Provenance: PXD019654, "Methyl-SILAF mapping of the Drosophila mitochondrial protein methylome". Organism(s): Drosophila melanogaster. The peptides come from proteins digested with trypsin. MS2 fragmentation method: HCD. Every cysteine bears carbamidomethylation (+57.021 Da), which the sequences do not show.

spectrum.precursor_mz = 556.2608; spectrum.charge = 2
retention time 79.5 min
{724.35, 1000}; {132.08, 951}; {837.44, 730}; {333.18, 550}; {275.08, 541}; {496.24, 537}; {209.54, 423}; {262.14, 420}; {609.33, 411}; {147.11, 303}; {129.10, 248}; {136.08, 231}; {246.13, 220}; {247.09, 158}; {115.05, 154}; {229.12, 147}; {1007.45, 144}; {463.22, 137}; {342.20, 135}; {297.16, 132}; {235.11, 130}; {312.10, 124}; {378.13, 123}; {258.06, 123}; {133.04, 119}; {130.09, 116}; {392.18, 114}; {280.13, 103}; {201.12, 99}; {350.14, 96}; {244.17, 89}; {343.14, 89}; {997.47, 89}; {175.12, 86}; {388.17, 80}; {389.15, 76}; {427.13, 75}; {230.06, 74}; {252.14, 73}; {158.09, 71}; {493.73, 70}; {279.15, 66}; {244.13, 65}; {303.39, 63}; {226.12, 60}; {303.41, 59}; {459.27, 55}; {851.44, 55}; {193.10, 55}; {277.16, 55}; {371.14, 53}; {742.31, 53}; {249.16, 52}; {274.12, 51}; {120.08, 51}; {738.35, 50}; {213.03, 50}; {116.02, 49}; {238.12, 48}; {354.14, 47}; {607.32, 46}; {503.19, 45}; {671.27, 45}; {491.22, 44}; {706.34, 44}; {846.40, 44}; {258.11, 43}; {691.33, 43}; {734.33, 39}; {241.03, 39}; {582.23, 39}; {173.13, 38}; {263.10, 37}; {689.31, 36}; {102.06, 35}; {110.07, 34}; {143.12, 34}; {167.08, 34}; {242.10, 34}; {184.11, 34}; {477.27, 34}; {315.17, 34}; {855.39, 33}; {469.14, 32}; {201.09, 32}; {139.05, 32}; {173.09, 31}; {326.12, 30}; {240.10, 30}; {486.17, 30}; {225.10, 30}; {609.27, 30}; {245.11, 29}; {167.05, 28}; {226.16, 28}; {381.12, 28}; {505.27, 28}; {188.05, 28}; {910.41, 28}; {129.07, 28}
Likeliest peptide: NCLDLYADK
Posterior probability: 0.99
Modifications: only the fixed ones
Theoretical neutral mass: 1110.5016 Da
Mass error: +4.9 ppm
Share of listed intensity explained: 61%
Bond coverage: 8 of 8
Species: Drosophila melanogaster
Precursor neutral mass: 1110.507 Da
Order not fixed by the main ion series: none
Fragment ions: y1-H2O at 129.10; y1-NH3 at 130.09; imm(C(cam)) at 133.04; imm(Y) at 136.08; y1 at 147.11; LD-CO internal at 201.12; LD internal at 229.12; YA internal at 235.11; y2-H2O at 244.13; y2-NH3 at 245.11; CL-CO internal at 246.13; a2 at 247.09; LY-CO internal at 249.16; b2-NH3 at 258.06; y2 at 262.14; CL internal at 274.12; b2 at 275.08; LY internal at 277.16; y3-H2O at 315.17; y3 at 333.18; LDL internal at 342.20; YAD internal at 350.14; b3-NH3 at 371.14; b3 at 388.17; CLD internal at 389.15; DLY internal at 392.18; DLYA internal at 463.22; b4-NH3 at 486.17; y4 at 496.24; b4 at 503.19; LDLY internal at 505.27; y5 at 609.33; y6-H2O at 706.34; y6 at 724.35; y7 at 837.44; y8 at 997.47